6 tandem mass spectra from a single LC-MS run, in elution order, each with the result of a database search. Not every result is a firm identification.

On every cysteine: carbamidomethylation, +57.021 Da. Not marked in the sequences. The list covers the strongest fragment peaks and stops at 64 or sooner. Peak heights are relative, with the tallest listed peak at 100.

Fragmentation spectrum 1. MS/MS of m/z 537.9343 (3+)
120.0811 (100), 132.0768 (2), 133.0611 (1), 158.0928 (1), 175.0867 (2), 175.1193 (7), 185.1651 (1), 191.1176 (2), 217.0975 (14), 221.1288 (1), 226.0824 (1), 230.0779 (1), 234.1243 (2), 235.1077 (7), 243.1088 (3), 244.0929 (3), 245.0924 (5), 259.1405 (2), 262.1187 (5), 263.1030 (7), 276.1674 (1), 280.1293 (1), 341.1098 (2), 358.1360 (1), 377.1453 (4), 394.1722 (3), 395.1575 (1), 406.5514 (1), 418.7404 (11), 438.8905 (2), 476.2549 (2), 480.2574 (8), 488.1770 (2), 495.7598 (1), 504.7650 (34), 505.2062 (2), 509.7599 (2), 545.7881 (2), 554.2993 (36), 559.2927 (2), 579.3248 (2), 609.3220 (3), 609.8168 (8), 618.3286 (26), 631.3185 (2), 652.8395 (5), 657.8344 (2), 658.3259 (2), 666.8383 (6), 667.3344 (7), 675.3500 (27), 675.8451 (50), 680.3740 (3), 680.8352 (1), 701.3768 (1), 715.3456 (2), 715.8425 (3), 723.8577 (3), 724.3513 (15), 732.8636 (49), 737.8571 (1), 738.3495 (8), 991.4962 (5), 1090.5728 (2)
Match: FNN(deam)QVGDRTVGFTR
Chance of being right: 70%
Could also be: FN(deam)NQVGDRTVGFTR (prob. 30%)
Matched peaks (best match): 120.08 immonium F, 158.09 y1-NH3, 175.12 y1, 230.08 internal NN(deam), 234.12 a2, 244.09 internal N(deam)Q, 245.09 b2-NH3, 259.14 y2-NH3, 262.12 b2, 276.17 y2, 358.14 internal NN(deam)Q, 377.15 b3, 418.74 y7++, 476.25 y8++, 480.26 y4, 488.18 b4-NH3, 495.76 y9-H2O++, 504.77 y9++, 505.21 b4, 545.79 y10-NH3++, 554.30 y10++, 579.32 y5, 609.32 y11-H2O++, 609.82 y11-NH3++, 618.33 y11++, 666.84 y12-H2O++, 667.33 y12-NH3++, 675.85 y12++, 680.37 y6, 723.86 y13-H2O++, 724.35 y13-NH3++, 732.86 y13++, 991.50 y9-NH3, 1090.57 y10-NH3

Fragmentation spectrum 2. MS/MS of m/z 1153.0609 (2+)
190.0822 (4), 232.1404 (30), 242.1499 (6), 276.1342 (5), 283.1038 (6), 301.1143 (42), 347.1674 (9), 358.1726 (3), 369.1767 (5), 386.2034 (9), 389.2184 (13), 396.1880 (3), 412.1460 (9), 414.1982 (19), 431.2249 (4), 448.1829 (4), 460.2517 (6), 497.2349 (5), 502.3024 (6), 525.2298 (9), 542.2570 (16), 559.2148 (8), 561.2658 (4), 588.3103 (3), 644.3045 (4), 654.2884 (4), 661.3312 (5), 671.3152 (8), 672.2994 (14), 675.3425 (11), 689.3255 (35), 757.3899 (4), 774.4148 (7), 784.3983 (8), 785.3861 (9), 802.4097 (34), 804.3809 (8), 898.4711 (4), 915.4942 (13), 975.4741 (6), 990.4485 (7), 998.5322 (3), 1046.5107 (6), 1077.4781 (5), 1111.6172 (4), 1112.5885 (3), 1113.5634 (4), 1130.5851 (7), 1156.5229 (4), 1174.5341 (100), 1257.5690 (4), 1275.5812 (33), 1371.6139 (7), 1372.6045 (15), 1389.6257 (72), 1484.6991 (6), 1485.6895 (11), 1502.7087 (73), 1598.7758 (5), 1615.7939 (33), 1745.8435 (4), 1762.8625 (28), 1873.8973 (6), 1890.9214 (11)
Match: N(deam)GQIQFIINTPSGEESQLDGR isolated at M+1
Chance of being right: 75%
Could also be: NGQ(deam)IQFIINTPSGEESQLDGR isolated at M+1 (prob. 10%)
Matched peaks (best match): 232.14 y2, 242.15 internal QI, 276.13 internal QF, 283.10 b3-H2O, 301.11 b3, 347.17 y3, 386.20 a4, 389.22 internal IQF, 396.19 b4-H2O, 414.20 b4, 460.25 y4, 502.30 internal IQFI, 525.23 b5-NH3, 542.26 b5, 588.31 y5, 661.33 a6, 671.32 b6-H2O, 672.30 b6-NH3, 675.34 y6, 689.33 b6, 774.41 a7, 784.40 b7-H2O, 785.39 b7-NH3, 802.41 b7, 804.38 y7, 898.47 b8-NH3, 915.49 b8, 990.45 y9, 1077.48 y10, 1113.56 b10-NH3, 1130.59 b10, 1156.52 y11-H2O, 1174.53 y11, 1257.57 y12-H2O, 1275.58 y12, 1371.61 y13-H2O, 1372.60 y13-NH3, 1389.63 y13, 1484.70 y14-H2O, 1485.69 y14-NH3, 1502.71 y14, 1598.78 y15-NH3, 1615.79 y15, 1745.84 y16-NH3, 1762.86 y16, 1873.90 y17-NH3, 1890.92 y17

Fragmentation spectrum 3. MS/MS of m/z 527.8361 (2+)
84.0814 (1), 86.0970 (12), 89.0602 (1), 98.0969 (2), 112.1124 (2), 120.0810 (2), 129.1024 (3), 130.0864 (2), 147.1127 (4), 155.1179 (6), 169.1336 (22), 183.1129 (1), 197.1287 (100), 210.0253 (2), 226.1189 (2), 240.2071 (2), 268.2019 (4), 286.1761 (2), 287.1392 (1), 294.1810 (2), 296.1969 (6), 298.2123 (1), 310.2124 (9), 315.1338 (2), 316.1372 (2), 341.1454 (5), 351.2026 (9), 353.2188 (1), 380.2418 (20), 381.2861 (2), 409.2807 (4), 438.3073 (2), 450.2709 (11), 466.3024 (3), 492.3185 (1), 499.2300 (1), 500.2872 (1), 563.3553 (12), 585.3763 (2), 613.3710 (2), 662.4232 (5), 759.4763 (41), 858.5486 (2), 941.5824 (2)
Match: (+26)-LGVPVIVGFK
Chance of being right: 65%
Could also be: other (prob. 35%)
Matched peaks: 84.08 immonium K-NH3, 86.10 immonium L/I, 112.11 a1, 120.08 immonium F, 129.10 y1-H2O, 130.09 y1-NH3, 147.11 y1, 169.13 a2, 197.13 b2, 268.20 a3, 294.18 y2, 296.20 b3, 310.21 internal PVI, 351.20 y3, 353.22 internal GVPV, 380.24 y7++, 409.28 internal VPVI, 450.27 y4, 466.30 internal PVIVG, 492.32 b5, 563.36 y5, 613.37 internal PVIVGF, 662.42 y6, 759.48 y7, 858.55 y8

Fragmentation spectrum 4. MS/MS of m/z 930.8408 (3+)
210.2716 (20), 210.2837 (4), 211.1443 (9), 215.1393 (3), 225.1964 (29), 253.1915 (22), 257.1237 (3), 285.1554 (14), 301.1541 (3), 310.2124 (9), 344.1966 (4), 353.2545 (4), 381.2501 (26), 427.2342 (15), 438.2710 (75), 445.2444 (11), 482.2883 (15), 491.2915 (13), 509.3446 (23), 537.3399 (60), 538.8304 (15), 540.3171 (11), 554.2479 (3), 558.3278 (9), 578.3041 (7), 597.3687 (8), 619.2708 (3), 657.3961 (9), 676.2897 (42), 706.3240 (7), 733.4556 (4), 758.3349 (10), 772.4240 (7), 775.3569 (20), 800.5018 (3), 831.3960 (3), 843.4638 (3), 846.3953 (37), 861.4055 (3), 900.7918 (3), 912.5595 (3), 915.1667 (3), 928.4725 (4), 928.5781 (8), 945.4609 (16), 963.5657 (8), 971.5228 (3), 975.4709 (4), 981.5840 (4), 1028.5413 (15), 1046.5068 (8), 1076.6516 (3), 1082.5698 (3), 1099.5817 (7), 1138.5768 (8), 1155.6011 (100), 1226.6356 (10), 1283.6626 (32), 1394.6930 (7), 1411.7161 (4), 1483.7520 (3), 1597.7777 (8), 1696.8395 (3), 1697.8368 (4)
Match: (+26)-ILQGVPVFTIVDAQGAPLVAVGNDNEK
Chance of being right: 90%
Matched peaks: 211.14 internal PL, 215.14 internal TI, 225.20 a2, 253.19 b2, 257.12 internal AQG, 285.16 internal QGV, 310.21 internal PLV, 344.20 internal PVF, 353.25 a3, 381.25 b3, 438.27 b4, 445.24 internal PVFT, 509.34 a5, 537.34 b5, 558.33 internal PVFTI, 578.30 y11++, 619.27 y5, 657.40 internal PVFTIV, 676.29 y6, 733.46 b7, 758.33 y7-NH3, 775.36 y7, 846.40 y8, 945.46 y9, 963.57 b9-H2O, 981.58 b9, 1076.65 b10-H2O, 1138.58 y11-NH3, 1155.60 y11, 1226.64 y12, 1283.66 y13, 1394.69 y14-NH3, 1411.72 y14, 1597.78 y16, 1696.84 y17, 1697.84 y17 M+1

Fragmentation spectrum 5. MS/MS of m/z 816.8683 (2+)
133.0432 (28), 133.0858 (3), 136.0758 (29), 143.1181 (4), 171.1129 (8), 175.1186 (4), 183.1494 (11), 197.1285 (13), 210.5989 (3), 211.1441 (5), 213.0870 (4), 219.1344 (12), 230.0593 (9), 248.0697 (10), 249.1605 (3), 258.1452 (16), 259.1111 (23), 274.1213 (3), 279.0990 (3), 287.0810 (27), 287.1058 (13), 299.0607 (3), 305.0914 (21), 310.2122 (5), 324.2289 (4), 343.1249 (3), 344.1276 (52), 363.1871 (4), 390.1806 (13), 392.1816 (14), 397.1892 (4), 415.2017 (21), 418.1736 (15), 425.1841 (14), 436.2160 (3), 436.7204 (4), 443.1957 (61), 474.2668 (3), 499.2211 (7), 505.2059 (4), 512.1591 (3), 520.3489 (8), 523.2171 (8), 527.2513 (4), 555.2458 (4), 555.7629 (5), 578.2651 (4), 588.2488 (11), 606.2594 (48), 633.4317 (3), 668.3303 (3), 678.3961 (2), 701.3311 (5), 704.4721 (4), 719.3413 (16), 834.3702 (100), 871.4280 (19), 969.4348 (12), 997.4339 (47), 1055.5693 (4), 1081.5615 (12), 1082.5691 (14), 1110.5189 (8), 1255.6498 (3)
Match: (+26)-EMGVYLDYICSGLS
Chance of being right: 90%
Matched peaks: 133.04 immonium C(cam), 136.08 immonium Y, 143.12 internal GL-CO, 171.11 internal GL, 219.13 y2, 230.06 internal CS-H2O, 248.07 internal CS, 258.15 y3-H2O, 259.11 a2, 274.12 internal IC, 279.10 internal DY, 287.08 internal CSG-H2O, 287.11 b2, 305.09 internal CSG, 344.13 b3, 363.19 y4, 392.18 internal YLD, 415.20 a4, 418.17 internal ICSG, 425.18 b4-H2O, 443.20 b4, 505.21 y5-H2O, 523.22 y5, 555.25 internal YLDY, 578.27 a5, 588.25 b5-H2O, 606.26 b5, 701.33 b6-H2O, 719.34 b6, 834.37 b7, 969.43 a8, 997.43 b8, 1110.52 b9

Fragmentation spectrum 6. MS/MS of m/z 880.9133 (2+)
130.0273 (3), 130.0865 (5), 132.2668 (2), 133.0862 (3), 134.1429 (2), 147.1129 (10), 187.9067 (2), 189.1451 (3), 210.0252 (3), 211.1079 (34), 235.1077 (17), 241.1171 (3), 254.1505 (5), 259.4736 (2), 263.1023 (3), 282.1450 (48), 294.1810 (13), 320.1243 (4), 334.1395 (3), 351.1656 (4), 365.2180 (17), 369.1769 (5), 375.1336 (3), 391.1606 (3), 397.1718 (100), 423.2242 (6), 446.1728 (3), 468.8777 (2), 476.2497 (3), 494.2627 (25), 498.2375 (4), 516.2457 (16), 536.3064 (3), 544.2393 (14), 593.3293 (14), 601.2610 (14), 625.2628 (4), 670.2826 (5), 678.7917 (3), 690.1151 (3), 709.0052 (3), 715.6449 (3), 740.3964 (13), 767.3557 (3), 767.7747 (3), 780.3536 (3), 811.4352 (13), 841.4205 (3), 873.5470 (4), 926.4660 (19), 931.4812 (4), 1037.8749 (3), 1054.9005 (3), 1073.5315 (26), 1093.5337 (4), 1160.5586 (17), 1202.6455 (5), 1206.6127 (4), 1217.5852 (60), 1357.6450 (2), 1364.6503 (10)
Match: IN(-nh3)ADFGSFDAFVEAFK
Chance of being right: 75%
Could also be: other (prob. 25%)
Matched peaks: 130.09 y1-NH3, 147.11 y1, 211.11 b2, 235.11 internal SF, 254.15 a3, 263.10 internal DF, 282.15 b3, 294.18 y2, 320.12 internal DFG, 334.14 internal ADF, 365.22 y3, 369.18 a4, 391.16 internal ADFG, 397.17 b4, 476.25 y4-H2O, 494.26 y4, 516.25 a5, 544.24 b5, 593.33 y5, 601.26 b6, 670.28 b7-H2O, 740.40 y6, 767.36 y14-NH3++, 811.44 y7, 926.47 y8, 1073.53 y9, 1160.56 y10, 1217.59 y11, 1364.65 y12

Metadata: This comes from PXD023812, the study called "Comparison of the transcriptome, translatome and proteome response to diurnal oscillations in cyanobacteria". The material is from Synechocystis sp. PCC 6803 substr. GT-I. Digest: trypsin. Fragmentation: HCD; instrument: Q Exactive HF.